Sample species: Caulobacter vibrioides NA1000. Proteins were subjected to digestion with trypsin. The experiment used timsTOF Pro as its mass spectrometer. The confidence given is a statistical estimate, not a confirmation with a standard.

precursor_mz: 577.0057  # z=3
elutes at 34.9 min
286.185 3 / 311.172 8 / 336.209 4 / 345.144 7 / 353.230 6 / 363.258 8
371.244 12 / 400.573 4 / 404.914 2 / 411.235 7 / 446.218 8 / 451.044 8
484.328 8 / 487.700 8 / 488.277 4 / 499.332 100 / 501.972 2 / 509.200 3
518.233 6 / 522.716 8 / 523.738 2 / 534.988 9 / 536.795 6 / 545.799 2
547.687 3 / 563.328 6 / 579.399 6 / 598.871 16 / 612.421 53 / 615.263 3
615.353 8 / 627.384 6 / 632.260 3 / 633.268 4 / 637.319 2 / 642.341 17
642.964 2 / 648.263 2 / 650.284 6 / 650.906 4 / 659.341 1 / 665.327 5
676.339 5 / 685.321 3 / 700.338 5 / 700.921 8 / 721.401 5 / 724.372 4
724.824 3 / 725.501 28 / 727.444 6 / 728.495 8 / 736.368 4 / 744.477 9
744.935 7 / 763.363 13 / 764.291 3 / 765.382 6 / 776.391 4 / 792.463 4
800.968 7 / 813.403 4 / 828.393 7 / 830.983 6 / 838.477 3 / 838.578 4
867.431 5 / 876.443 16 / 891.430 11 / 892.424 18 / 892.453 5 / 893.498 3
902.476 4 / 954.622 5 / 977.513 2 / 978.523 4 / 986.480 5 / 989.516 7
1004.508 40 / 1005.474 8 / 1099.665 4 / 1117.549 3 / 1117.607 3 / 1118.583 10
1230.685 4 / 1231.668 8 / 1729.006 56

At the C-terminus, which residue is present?
Lysine (K).

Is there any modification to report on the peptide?
No modification to report.

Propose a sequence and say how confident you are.
AGISFGKDDIIIPVRK
How sure: confident

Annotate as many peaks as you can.
499.332: y4+, 612.421: y5+, 725.501: y6+, 363.258: y6++, 838.578: y7+, 598.871: y10++, 627.384: y11++, 700.921: y12++, 800.968: y14++, 776.391: b8+, 891.430: b9+, 446.218: b9++, 1004.508: b10+, 1117.607: b11+, 1230.685: b12+, 286.185: y2-NH3+, 792.463: y14-NH3++, 311.172: b4-H2O+, 986.480: b10-H2O+, 1729.006: prec+, 353.230: internal PVR

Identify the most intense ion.
The signal at m/z 499.332 is annotated y4+: the last 4 residues (PVRK), charge 1+.